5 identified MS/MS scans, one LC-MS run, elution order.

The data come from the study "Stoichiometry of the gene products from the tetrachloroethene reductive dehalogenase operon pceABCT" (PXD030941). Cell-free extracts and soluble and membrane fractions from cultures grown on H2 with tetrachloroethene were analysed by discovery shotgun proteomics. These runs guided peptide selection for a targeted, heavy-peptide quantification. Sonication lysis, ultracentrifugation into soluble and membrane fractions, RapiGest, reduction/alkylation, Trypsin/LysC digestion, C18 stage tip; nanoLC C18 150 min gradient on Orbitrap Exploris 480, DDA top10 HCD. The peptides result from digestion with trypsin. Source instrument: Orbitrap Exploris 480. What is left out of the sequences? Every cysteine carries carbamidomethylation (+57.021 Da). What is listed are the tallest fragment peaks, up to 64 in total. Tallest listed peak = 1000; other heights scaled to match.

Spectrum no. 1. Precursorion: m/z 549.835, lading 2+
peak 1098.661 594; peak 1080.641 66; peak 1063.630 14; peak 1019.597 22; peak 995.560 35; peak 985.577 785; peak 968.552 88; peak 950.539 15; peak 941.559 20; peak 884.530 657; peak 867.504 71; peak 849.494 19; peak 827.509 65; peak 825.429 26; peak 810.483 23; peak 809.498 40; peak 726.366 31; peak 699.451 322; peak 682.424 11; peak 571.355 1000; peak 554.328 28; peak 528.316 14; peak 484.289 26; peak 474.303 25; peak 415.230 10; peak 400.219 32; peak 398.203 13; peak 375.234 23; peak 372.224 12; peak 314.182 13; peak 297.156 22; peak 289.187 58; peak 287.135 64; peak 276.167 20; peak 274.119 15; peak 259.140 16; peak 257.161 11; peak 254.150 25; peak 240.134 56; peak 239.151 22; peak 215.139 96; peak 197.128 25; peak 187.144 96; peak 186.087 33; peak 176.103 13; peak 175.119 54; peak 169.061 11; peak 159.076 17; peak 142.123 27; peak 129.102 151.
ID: ITGQKPVVTR
Match confidence: 99%
Lower-ranked matches: none
Molecular formula: C48H87N15O14
Monoisotopic mass: 1097.6557 Da
Order not fixed by the main ion series: none
Peak annotations:
peak 1098.661 594 <precursor>; peak 1080.641 66 <?>; peak 1063.630 14 <?>; peak 1019.597 22 <?>; peak 995.560 35 <?>; peak 985.577 785 <y9>; peak 968.552 88 <y9-NH3>; peak 950.539 15 <?>; peak 941.559 20 <?>; peak 884.530 657 <y8>; peak 867.504 71 <y8-NH3>; peak 849.494 19 <?>; peak 827.509 65 <y7>; peak 825.429 26 <?>; peak 810.483 23 <y7-NH3>; peak 809.498 40 <y7-H2O>; peak 726.366 31 <?>; peak 699.451 322 <y6>; peak 682.424 11 <y6-NH3>; peak 571.355 1000 <y5>; peak 554.328 28 <y5-NH3>; peak 528.316 14 <b5>; peak 484.289 26 <y9-H2O++>; peak 474.303 25 <y4>; peak 415.230 10 <int TGQK>; peak 400.219 32 <b4>; peak 398.203 13 <?>; peak 375.234 23 <y3>; peak 372.224 12 <a4>; peak 314.182 13 <int GQK>; peak 297.156 22 <?>; peak 289.187 58 <?>; peak 287.135 64 <int TGQ>; peak 276.167 20 <y2>; peak 274.119 15 <?>; peak 259.140 16 <y2-NH3>; peak 257.161 11 <int QK>; peak 254.150 25 <b3-H2O>; peak 240.134 56 <?>; peak 239.151 22 <?>; peak 215.139 96 <b2>; peak 197.128 25 <b2-H2O>; peak 187.144 96 <a2>; peak 186.087 33 <int GQ>; peak 176.103 13 <?>; peak 175.119 54 <y1>; peak 169.061 11 <?>; peak 159.076 17 <int TG>; peak 142.123 27 <?>; peak 129.102 151 <?>.

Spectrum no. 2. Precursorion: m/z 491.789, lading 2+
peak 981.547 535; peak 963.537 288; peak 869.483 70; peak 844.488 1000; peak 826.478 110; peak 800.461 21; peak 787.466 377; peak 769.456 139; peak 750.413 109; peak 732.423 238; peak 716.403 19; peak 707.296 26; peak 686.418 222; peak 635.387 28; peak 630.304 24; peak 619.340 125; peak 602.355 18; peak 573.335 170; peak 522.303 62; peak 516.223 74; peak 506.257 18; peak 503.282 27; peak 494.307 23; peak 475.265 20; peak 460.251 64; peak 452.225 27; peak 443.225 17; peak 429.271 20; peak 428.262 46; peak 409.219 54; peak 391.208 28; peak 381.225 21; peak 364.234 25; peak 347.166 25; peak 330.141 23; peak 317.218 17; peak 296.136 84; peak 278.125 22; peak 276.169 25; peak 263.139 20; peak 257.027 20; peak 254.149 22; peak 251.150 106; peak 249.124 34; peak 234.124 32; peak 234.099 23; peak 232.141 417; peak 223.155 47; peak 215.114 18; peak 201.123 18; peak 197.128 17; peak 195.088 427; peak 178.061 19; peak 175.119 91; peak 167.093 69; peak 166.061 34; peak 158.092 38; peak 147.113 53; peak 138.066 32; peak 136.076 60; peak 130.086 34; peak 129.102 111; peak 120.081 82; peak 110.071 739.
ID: LHILTETR
Match confidence: 99%
Lower-ranked matches: none
Molecular formula: C43H75N13O13
Monoisotopic mass: 981.5607 Da
Order not fixed by the main ion series: T5-E6
Peak annotations:
peak 981.547 535 <?>; peak 963.537 288 <?>; peak 869.483 70 <y7>; peak 844.488 1000 <?>; peak 826.478 110 <?>; peak 800.461 21 <?>; peak 787.466 377 <?>; peak 769.456 139 <?>; peak 750.413 109 <?>; peak 732.423 238 <y6>; peak 716.403 19 <?>; peak 707.296 26 <?>; peak 686.418 222 <?>; peak 635.387 28 <?>; peak 630.304 24 <?>; peak 619.340 125 <y5>; peak 602.355 18 <?>; peak 573.335 170 <?>; peak 522.303 62 <?>; peak 516.223 74 <?>; peak 506.257 18 <y4>; peak 503.282 27 <?>; peak 494.307 23 <?>; peak 475.265 20 <?>; peak 460.251 64 <?>; peak 452.225 27 <?>; peak 443.225 17 <?>; peak 429.271 20 <?>; peak 428.262 46 <?>; peak 409.219 54 <?>; peak 391.208 28 <?>; peak 381.225 21 <?>; peak 364.234 25 <b3>; peak 347.166 25 <?>; peak 330.141 23 <?>; peak 317.218 17 <?>; peak 296.136 84 <?>; peak 278.125 22 <?>; peak 276.169 25 <y2>; peak 263.139 20 <?>; peak 257.027 20 <?>; peak 254.149 22 <?>; peak 251.150 106 <b2>; peak 249.124 34 <?>; peak 234.124 32 <?>; peak 234.099 23 <?>; peak 232.141 417 <?>; peak 223.155 47 <a2>; peak 215.114 18 <?>; peak 201.123 18 <?>; peak 197.128 17 <?>; peak 195.088 427 <?>; peak 178.061 19 <?>; peak 175.119 91 <y1>; peak 167.093 69 <?>; peak 166.061 34 <?>; peak 158.092 38 <y1-NH3>; peak 147.113 53 <?>; peak 138.066 32 <?>; peak 136.076 60 <?>; peak 130.086 34 <?>; peak 129.102 111 <?>; peak 120.081 82 <?>; peak 110.071 739 <Imm-H>.
Further peaks fit a co-eluting peptide: RPM[+15.9949]DPQEVADGLK, 3+, precursor 491.25. Ions: y1 (147.113) | y3 (317.218) | y5 (503.282) | b4 (516.223) | y6 (602.355)

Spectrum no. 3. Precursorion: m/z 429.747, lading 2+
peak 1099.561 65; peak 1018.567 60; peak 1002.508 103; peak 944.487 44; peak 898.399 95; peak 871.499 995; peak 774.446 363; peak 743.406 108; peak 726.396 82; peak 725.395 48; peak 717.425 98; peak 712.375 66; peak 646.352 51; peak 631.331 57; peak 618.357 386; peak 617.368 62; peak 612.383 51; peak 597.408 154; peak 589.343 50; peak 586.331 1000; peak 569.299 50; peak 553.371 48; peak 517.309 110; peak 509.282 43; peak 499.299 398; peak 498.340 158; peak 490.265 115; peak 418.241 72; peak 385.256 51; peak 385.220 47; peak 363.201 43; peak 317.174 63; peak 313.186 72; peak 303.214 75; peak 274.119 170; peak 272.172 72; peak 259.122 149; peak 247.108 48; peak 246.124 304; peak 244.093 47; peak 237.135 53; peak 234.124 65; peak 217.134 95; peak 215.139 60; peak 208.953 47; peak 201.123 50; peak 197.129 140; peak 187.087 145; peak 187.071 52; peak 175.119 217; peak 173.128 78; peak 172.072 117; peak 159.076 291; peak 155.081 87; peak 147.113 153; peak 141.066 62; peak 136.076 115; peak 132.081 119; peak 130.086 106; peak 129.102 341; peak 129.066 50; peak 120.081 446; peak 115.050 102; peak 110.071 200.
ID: NM[+15.9949]VLIPR
Match confidence: 90%
Lower-ranked matches: none
Molecular formula: C37H67N11O10S
Monoisotopic mass: 857.4793 Da
Order not fixed by the main ion series: N1-M2
Peak annotations:
peak 1099.561 65 <?>; peak 1018.567 60 <?>; peak 1002.508 103 <?>; peak 944.487 44 <?>; peak 898.399 95 <?>; peak 871.499 995 <?>; peak 774.446 363 <?>; peak 743.406 108 <?>; peak 726.396 82 <?>; peak 725.395 48 <?>; peak 717.425 98 <?>; peak 712.375 66 <?>; peak 646.352 51 <?>; peak 631.331 57 <?>; peak 618.357 386 <?>; peak 617.368 62 <?>; peak 612.383 51 <?>; peak 597.408 154 <y5>; peak 589.343 50 <?>; peak 586.331 1000 <?>; peak 569.299 50 <?>; peak 553.371 48 <?>; peak 517.309 110 <?>; peak 509.282 43 <?>; peak 499.299 398 <?>; peak 498.340 158 <y4>; peak 490.265 115 <?>; peak 418.241 72 <?>; peak 385.256 51 <y3>; peak 385.220 47 <?>; peak 363.201 43 <?>; peak 317.174 63 <?>; peak 313.186 72 <?>; peak 303.214 75 <?>; peak 274.119 170 <?>; peak 272.172 72 <y2>; peak 259.122 149 <?>; peak 247.108 48 <?>; peak 246.124 304 <?>; peak 244.093 47 <?>; peak 237.135 53 <?>; peak 234.124 65 <?>; peak 217.134 95 <?>; peak 215.139 60 <?>; peak 208.953 47 <?>; peak 201.123 50 <?>; peak 197.129 140 <?>; peak 187.087 145 <?>; peak 187.071 52 <?>; peak 175.119 217 <y1>; peak 173.128 78 <?>; peak 172.072 117 <?>; peak 159.076 291 <?>; peak 155.081 87 <?>; peak 147.113 153 <?>; peak 141.066 62 <?>; peak 136.076 115 <?>; peak 132.081 119 <?>; peak 130.086 106 <?>; peak 129.102 341 <?>; peak 129.066 50 <?>; peak 120.081 446 <?>; peak 115.050 102 <?>; peak 110.071 200 <?>.
Further peaks fit a co-eluting peptide: VGNFPGVTVDRK, 3+, precursor 430.24. Ions: y1 (147.113) | y2 (303.214) | y3 (418.241) | y4 (517.309) | y5 (618.357) | y6 (717.425) | y7 (774.446) | y8 (871.499) | y9 (1018.567)

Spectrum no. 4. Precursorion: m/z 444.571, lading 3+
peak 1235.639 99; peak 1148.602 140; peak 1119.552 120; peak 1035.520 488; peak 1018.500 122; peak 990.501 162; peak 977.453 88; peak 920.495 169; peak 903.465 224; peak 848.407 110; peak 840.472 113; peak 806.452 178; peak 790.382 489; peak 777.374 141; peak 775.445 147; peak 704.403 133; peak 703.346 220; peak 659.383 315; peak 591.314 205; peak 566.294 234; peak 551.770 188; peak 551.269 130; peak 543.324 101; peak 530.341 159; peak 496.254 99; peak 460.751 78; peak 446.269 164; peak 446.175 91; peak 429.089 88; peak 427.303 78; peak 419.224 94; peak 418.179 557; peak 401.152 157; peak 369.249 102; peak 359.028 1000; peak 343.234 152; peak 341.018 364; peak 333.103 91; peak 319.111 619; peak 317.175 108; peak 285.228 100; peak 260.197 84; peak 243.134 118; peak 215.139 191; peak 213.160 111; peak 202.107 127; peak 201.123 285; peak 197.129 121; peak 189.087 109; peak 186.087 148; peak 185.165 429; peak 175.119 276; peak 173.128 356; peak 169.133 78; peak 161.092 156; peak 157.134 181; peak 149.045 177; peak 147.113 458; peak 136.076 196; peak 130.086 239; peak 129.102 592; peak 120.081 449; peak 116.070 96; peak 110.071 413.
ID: VLESLSHFNGTK
Match confidence: 99%
Lower-ranked matches: none
Molecular formula: C59H94N16O19
Monoisotopic mass: 1330.6881 Da
Order not fixed by the main ion series: V1-L2, N9-T11
Peak annotations:
peak 1235.639 99 <?>; peak 1148.602 140 <?>; peak 1119.552 120 <y10>; peak 1035.520 488 <?>; peak 1018.500 122 <?>; peak 990.501 162 <y9>; peak 977.453 88 <?>; peak 920.495 169 <?>; peak 903.465 224 <y8>; peak 848.407 110 <?>; peak 840.472 113 <?>; peak 806.452 178 <?>; peak 790.382 489 <y7>; peak 777.374 141 <?>; peak 775.445 147 <?>; peak 704.403 133 <?>; peak 703.346 220 <y6>; peak 659.383 315 <?>; peak 591.314 205 <?>; peak 566.294 234 <y5>; peak 551.770 188 <?>; peak 551.269 130 <y10-H2O++>; peak 543.324 101 <?>; peak 530.341 159 <?>; peak 496.254 99 <?>; peak 460.751 78 <?>; peak 446.269 164 <?>; peak 446.175 91 <?>; peak 429.089 88 <?>; peak 427.303 78 <?>; peak 419.224 94 <y4>; peak 418.179 557 <?>; peak 401.152 157 <?>; peak 369.249 102 <?>; peak 359.028 1000 <?>; peak 343.234 152 <?>; peak 341.018 364 <?>; peak 333.103 91 <?>; peak 319.111 619 <?>; peak 317.175 108 <?>; peak 285.228 100 <?>; peak 260.197 84 <?>; peak 243.134 118 <?>; peak 215.139 191 <?>; peak 213.160 111 <b2>; peak 202.107 127 <?>; peak 201.123 285 <?>; peak 197.129 121 <?>; peak 189.087 109 <?>; peak 186.087 148 <?>; peak 185.165 429 <a2>; peak 175.119 276 <?>; peak 173.128 356 <?>; peak 169.133 78 <?>; peak 161.092 156 <?>; peak 157.134 181 <?>; peak 149.045 177 <?>; peak 147.113 458 <y1>; peak 136.076 196 <?>; peak 130.086 239 <y1-NH3>; peak 129.102 592 <y1-H2O>; peak 120.081 449 <Imm-F>; peak 116.070 96 <y2-NH3++>; peak 110.071 413 <Imm-H>.

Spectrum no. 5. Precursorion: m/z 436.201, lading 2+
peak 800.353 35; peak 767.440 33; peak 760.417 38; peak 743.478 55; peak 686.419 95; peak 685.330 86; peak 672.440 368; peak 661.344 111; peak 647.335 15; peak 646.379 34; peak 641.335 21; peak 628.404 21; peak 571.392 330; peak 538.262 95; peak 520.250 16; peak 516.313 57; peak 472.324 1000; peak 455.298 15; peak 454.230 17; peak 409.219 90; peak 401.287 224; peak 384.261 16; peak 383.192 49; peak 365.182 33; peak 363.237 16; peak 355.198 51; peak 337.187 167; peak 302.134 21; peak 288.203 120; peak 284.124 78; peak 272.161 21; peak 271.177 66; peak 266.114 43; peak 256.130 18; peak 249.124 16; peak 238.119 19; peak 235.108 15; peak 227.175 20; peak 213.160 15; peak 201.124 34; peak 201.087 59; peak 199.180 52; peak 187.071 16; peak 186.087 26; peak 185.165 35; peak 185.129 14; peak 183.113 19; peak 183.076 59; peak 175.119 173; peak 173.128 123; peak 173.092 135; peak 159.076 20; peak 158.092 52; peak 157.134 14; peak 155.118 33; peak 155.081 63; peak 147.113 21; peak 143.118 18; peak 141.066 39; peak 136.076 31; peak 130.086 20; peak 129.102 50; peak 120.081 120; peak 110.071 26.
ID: ADFEFSR
Match confidence: 90%
Lower-ranked matches: none
Molecular formula: C39H54N10O13
Monoisotopic mass: 870.3872 Da
Order not fixed by the main ion series: F5-S6
Peak annotations:
peak 800.353 35 <y6>; peak 767.440 33 <?>; peak 760.417 38 <?>; peak 743.478 55 <?>; peak 686.419 95 <?>; peak 685.330 86 <y5>; peak 672.440 368 <?>; peak 661.344 111 <?>; peak 647.335 15 <?>; peak 646.379 34 <?>; peak 641.335 21 <?>; peak 628.404 21 <?>; peak 571.392 330 <?>; peak 538.262 95 <y4>; peak 520.250 16 <y4-H2O>; peak 516.313 57 <?>; peak 472.324 1000 <?>; peak 455.298 15 <?>; peak 454.230 17 <?>; peak 409.219 90 <y3>; peak 401.287 224 <?>; peak 384.261 16 <?>; peak 383.192 49 <?>; peak 365.182 33 <?>; peak 363.237 16 <?>; peak 355.198 51 <?>; peak 337.187 167 <?>; peak 302.134 21 <?>; peak 288.203 120 <?>; peak 284.124 78 <?>; peak 272.161 21 <?>; peak 271.177 66 <?>; peak 266.114 43 <?>; peak 256.130 18 <?>; peak 249.124 16 <?>; peak 238.119 19 <?>; peak 235.108 15 <?>; peak 227.175 20 <?>; peak 213.160 15 <?>; peak 201.124 34 <?>; peak 201.087 59 <?>; peak 199.180 52 <?>; peak 187.071 16 <b2>; peak 186.087 26 <?>; peak 185.165 35 <?>; peak 185.129 14 <?>; peak 183.113 19 <?>; peak 183.076 59 <?>; peak 175.119 173 <y1>; peak 173.128 123 <?>; peak 173.092 135 <?>; peak 159.076 20 <a2>; peak 158.092 52 <y1-NH3>; peak 157.134 14 <?>; peak 155.118 33 <?>; peak 155.081 63 <?>; peak 147.113 21 <?>; peak 143.118 18 <?>; peak 141.066 39 <?>; peak 136.076 31 <?>; peak 130.086 20 <?>; peak 129.102 50 <?>; peak 120.081 120 <Imm-F>; peak 110.071 26 <?>.
Further peaks fit a co-eluting peptide: EATVAIIR, 2+, precursor 436.76. Ions: b2 (201.087) | y2 (288.203) | b3 (302.134) | y3 (401.287) | y4 (472.324) | y5 (571.392) | y6 (672.440) | y7 (743.478)